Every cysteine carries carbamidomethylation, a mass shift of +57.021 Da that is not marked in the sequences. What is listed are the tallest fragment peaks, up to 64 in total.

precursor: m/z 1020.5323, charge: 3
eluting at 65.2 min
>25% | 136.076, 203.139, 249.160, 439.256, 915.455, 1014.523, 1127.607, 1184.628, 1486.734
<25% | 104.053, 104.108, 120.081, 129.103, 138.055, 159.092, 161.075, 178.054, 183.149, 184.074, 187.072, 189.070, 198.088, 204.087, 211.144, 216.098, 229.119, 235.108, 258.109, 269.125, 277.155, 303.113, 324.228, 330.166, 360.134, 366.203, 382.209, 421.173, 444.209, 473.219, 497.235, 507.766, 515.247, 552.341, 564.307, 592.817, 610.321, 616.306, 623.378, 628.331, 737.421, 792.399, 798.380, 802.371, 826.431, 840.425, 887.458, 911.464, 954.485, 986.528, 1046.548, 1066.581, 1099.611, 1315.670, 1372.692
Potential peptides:
1. [Acetyl]-STTGAREGLVLGMGNPLLDLANTIDAAYLA | high
PTMs: acetylation on the N-terminus
Chemical formula: C133H219N35O45S
Precursor mass error: +3.5 ppm
Intensity explained: 82%
Bonds covered: 12 of 29
Measured neutral mass: 3058.575 Da
Labelled peaks: y2+ 203.139, y3+ 366.203, b6+ 616.306, b8+ 802.371, b9+ 915.455, b10+ 1014.523, b10++ 507.766, b11+ 1127.607, b11++ 564.307, b12+ 1184.628, b12++ 592.817, b13+ 1315.670, b14+ 1372.692, b15+ 1486.734, b16++ 792.399, b17-NH3++ 840.425, b19-NH3++ 954.485, b21-NH3++ 1046.548, a9+ 887.458, a10+ 986.528, a11+ 1099.611, internal GM-CO 161.075, internal PL-CO 183.149, internal EG 187.072, internal GM 189.070, internal NT-H2O 198.088, internal PL 211.144, internal NT 216.098, internal LD 229.119, internal AY 235.108, internal YL-CO 249.160, internal DAA 258.109, internal GNP 269.125, internal YL 277.155, internal MGN 303.113, internal PLL 324.228, internal TID 330.166, internal GMGN 360.134, internal GNPL 382.209, internal DAAY 421.173, internal PLLD 439.256, internal NTID 444.209, internal PLLDL 552.341, internal PLLDLA 623.378, immonium M 104.053, immonium Y 136.076

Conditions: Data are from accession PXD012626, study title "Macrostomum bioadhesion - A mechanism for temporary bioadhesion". The analysed material came from Macrostomum lignano. Sample conditions: strain: DV1; material: tail tissue; extract: deglycosylated. The proteins were cleaved with Lys-N. The mass spectrometer used was Q Exactive, with HCD as the fragmentation method.